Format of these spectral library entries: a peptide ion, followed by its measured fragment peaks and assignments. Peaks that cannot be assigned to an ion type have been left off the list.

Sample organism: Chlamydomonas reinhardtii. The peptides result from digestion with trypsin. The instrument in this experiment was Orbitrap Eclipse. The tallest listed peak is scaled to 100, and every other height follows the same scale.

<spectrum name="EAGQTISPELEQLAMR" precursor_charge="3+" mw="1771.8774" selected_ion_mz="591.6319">
<peaks>
  <Peak mz="175.119" ab="31" ann="y1"/>
  <Peak mz="257.124" ab="19" ann="internal AGQ"/>
  <Peak mz="306.159" ab="24" ann="y2"/>
  <Peak mz="314.134" ab="15" ann="internal SPE"/>
  <Peak mz="340.186" ab="15" ann="internal PEL"/>
  <Peak mz="368.157" ab="11" ann="b4-H2O"/>
  <Peak mz="377.197" ab="54" ann="y3"/>
  <Peak mz="469.204" ab="19" ann="b5-H2O"/>
  <Peak mz="490.281" ab="77" ann="y4"/>
  <Peak mz="543.784" ab="72" ann="y9²⁺"/>
  <Peak mz="582.289" ab="14" ann="b6-H2O"/>
  <Peak mz="587.300" ab="28" ann="y10²⁺"/>
  <Peak mz="600.299" ab="21" ann="b6"/>
  <Peak mz="601.311" ab="14" ann="y5-NH3"/>
  <Peak mz="618.339" ab="100" ann="y5"/>
  <Peak mz="669.320" ab="28" ann="b7-H2O"/>
  <Peak mz="687.331" ab="17" ann="b7"/>
  <Peak mz="747.381" ab="88" ann="y6"/>
  <Peak mz="860.466" ab="52" ann="y7"/>
  <Peak mz="913.426" ab="22" ann="b9"/>
  <Peak mz="971.500" ab="11" ann="y8-H2O"/>
  <Peak mz="989.509" ab="15" ann="y8"/>
  <Peak mz="1086.560" ab="48" ann="y9"/>
  <Peak mz="1173.593" ab="21" ann="y10"/>
</peaks>
</spectrum>
Reliability: 99%

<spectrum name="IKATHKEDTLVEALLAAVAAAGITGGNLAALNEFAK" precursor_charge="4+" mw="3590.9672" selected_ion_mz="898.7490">
<peaks>
  <Peak mz="218.151" ab="19" ann="y2"/>
  <Peak mz="242.150" ab="19" ann="internal AAV"/>
  <Peak mz="494.262" ab="25" ann="y4"/>
  <Peak mz="551.328" ab="21" ann="b5"/>
  <Peak mz="608.304" ab="58" ann="y5"/>
  <Peak mz="659.045" ab="27" ann="b19³⁺"/>
  <Peak mz="674.365" ab="26" ann="b12-H2O²⁺"/>
  <Peak mz="706.404" ab="24" ann="b21³⁺"/>
  <Peak mz="709.889" ab="21" ann="y14²⁺"/>
  <Peak mz="775.433" ab="50" ann="b14²⁺"/>
  <Peak mz="775.933" ab="65" ann="b14²⁺+i"/>
  <Peak mz="792.425" ab="51" ann="y7"/>
  <Peak mz="831.973" ab="64" ann="b15²⁺"/>
  <Peak mz="863.462" ab="100" ann="y8"/>
  <Peak mz="867.494" ab="81" ann="b16²⁺"/>
  <Peak mz="903.013" ab="90" ann="b17²⁺"/>
  <Peak mz="952.543" ab="27" ann="b18²⁺"/>
  <Peak mz="976.547" ab="24" ann="y9"/>
  <Peak mz="977.548" ab="27" ann="y9+i"/>
  <Peak mz="988.064" ab="58" ann="b19²⁺"/>
  <Peak mz="1023.582" ab="42" ann="b20²⁺"/>
  <Peak mz="1087.610" ab="71" ann="b22²⁺"/>
  <Peak mz="1147.613" ab="36" ann="y11"/>
  <Peak mz="1204.631" ab="52" ann="y12"/>
  <Peak mz="1305.679" ab="95" ann="y13"/>
</peaks>
</spectrum>
Reliability: 99%

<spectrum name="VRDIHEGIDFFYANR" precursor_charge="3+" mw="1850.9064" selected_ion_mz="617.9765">
<peaks>
  <Peak mz="175.119" ab="7" ann="y1"/>
  <Peak mz="235.107" ab="7" ann="internal YA"/>
  <Peak mz="289.162" ab="5" ann="y2"/>
  <Peak mz="311.177" ab="40" ann="b5²⁺"/>
  <Peak mz="360.199" ab="15" ann="y3"/>
  <Peak mz="371.204" ab="18" ann="b3"/>
  <Peak mz="375.698" ab="49" ann="b6²⁺"/>
  <Peak mz="404.209" ab="84" ann="b7²⁺"/>
  <Peak mz="456.293" ab="3" ann="a4"/>
  <Peak mz="460.751" ab="21" ann="b8²⁺"/>
  <Peak mz="484.288" ab="17" ann="b4"/>
  <Peak mz="506.234" ab="4" ann="y4-NH3"/>
  <Peak mz="509.259" ab="6" ann="b9-H2O²⁺"/>
  <Peak mz="518.264" ab="100" ann="b9²⁺"/>
  <Peak mz="523.262" ab="51" ann="y4"/>
  <Peak mz="591.799" ab="31" ann="b10²⁺"/>
  <Peak mz="593.351" ab="3" ann="a5"/>
  <Peak mz="611.972" ab="19" ann="prec-H2O³⁺"/>
  <Peak mz="621.346" ab="30" ann="b5"/>
  <Peak mz="665.332" ab="20" ann="b11²⁺"/>
  <Peak mz="670.330" ab="47" ann="y5"/>
  <Peak mz="684.819" ab="5" ann="y11²⁺"/>
  <Peak mz="741.361" ab="10" ann="y12²⁺"/>
  <Peak mz="746.863" ab="4" ann="b12²⁺"/>
  <Peak mz="750.388" ab="7" ann="b6"/>
  <Peak mz="807.410" ab="13" ann="b7"/>
  <Peak mz="817.399" ab="50" ann="y6"/>
  <Peak mz="892.500" ab="4" ann="a8"/>
  <Peak mz="915.398" ab="4" ann="y7-NH3"/>
  <Peak mz="920.495" ab="3" ann="b8"/>
  <Peak mz="932.425" ab="65" ann="y7"/>
  <Peak mz="1035.523" ab="8" ann="b9"/>
  <Peak mz="1045.509" ab="7" ann="y8"/>
  <Peak mz="1102.531" ab="26" ann="y9"/>
  <Peak mz="1182.585" ab="5" ann="b10"/>
  <Peak mz="1231.574" ab="15" ann="y10"/>
</peaks>
</spectrum>
Reliability: 99%